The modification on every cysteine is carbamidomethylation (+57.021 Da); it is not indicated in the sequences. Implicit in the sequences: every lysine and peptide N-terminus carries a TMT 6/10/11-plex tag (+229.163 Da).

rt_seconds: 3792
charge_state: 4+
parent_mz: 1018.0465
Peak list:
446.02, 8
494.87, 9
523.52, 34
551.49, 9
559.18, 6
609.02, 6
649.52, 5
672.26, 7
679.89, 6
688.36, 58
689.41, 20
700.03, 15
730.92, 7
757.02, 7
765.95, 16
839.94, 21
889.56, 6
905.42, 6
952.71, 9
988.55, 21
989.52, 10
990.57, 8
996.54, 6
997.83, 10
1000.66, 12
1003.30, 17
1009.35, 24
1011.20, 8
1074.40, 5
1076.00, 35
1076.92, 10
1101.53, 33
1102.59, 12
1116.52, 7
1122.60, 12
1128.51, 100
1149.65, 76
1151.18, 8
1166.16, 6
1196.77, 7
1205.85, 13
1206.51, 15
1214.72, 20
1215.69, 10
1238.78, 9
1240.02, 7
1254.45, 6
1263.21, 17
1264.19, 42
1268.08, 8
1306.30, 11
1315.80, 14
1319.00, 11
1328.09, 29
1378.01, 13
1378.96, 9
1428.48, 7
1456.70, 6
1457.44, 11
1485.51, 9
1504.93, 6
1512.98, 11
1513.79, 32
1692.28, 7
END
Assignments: y4 = 688.36, y5++ = 523.52, y8++ = 679.89, y10++ = 765.95, y14++ = 1011.20, y15++ = 1076.00, y17++ = 1205.85, y18++ = 1263.21, y20++ = 1378.01, y21++ = 1428.48, y21+++ = 952.71, b6 = 889.56, b7 = 988.55, b7++ = 494.87, b8 = 1101.53, b8++ = 551.49, b9 = 1214.72, b10 = 1315.80, y18-H2O++ = 1254.45, b25++ or y10-H2O = 1512.98, y4 isotope = 689.41, b7 isotope = 989.52, b8 isotope = 1102.59, b9 isotope = 1215.69
ID: SNSQQDVILTTQDIFEDDIFATEAIKPSQK
Estimated probability: 0.99
Other possibilities: nothing close
Chemical formula: C171[13C]12H293N40[15N]3O60; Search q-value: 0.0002; Protein: WASH complex subunit 2A (WASHC2A, Q641Q2); Position in protein: 1221-1250; Organism: Homo sapiens; Residues whose order the peaks leave open: S1-D6, T11-Q12, I14-F15, D17-F20, A21-T22, E23-I25, P27-K30

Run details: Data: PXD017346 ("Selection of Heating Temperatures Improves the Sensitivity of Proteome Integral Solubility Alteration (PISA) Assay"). The sample material stems from Homo sapiens. Sample details: material: cell line lysate. Digested with trypsin. Acquisition: CID on Orbitrap Fusion. Expect fragment mass errors of up to 0.5 m/z.